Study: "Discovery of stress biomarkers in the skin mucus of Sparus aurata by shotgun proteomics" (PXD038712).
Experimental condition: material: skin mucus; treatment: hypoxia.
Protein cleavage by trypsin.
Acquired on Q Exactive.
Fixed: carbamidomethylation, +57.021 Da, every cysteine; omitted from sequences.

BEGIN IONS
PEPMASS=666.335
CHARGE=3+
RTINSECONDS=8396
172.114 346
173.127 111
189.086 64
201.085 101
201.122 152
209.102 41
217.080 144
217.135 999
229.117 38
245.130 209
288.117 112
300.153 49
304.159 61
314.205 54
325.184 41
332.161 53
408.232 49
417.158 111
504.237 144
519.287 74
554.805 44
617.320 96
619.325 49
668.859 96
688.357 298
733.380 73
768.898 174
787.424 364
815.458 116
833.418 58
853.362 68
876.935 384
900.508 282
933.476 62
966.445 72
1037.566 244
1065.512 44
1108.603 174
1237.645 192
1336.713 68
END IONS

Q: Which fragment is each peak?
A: 304.159 -> y2, 504.237 -> y4, 617.320 -> y5, 688.357 -> y6, 787.424 -> y7, 900.508 -> y8, 1037.566 -> y9, 519.287 -> y9++, 1108.603 -> y10, 554.805 -> y10++, 1237.645 -> y11, 619.325 -> y11++, 1336.713 -> y12, 668.859 -> y12++, 733.380 -> y13++, 768.898 -> y14++, 833.418 -> y15++, 876.935 -> y16++, 933.476 -> y17++, 245.130 -> b2, 332.161 -> b3, 217.135 -> a2, 173.127 -> int LS-CO, 189.086 -> int SE-CO, 201.085 -> int EA, 201.122 -> int LS, 209.102 -> int AH, 217.080 -> int SE, 229.117 -> int EV, 288.117 -> int SEA, 300.153 -> int AEV, 417.158 -> int SEAE

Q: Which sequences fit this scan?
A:
1) MLSEAEVEAHLVAIAERE	0.90